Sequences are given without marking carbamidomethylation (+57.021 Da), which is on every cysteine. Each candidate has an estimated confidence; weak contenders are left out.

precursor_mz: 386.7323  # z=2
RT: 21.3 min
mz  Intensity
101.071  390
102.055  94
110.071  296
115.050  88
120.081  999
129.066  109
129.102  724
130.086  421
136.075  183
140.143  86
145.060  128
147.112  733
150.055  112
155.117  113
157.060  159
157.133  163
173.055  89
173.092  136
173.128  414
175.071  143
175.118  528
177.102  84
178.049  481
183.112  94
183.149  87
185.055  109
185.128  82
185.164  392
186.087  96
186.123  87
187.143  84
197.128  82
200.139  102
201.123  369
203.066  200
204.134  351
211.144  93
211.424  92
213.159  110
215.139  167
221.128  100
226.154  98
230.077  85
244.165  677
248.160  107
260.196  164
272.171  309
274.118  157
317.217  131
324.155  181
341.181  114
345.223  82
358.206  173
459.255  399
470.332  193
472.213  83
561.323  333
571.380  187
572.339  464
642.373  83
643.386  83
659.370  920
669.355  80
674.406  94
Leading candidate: LSITNPK [99%]
PTMs: none
Theoretical neutral mass: 771.4491 Da
Matched intensity: 39%
Bonds covered: 6 of 6
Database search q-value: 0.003
Stretches of unproven order: none
Labelled peaks: 147.112 is y1; 244.165 is y2; 358.206 is y3; 459.255 is y4; 572.339 is y5; 659.370 is y6; 201.123 is b2; 129.102 is y1-H2O; 130.086 is y1-NH3; 226.154 is y2-H2O; 341.181 is y3-NH3; 221.128 is y4-H2O^2; 183.112 is b2-H2O; 173.128 is a2

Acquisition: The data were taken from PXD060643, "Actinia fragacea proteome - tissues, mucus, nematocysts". This sample is of Actinia fragacea origin. Conditions of this sample: material: nematocysts; extract: SDT buffer protein extract, trypsin digest. Protein digestion was performed with trypsin. Instrument used: Q Exactive HF.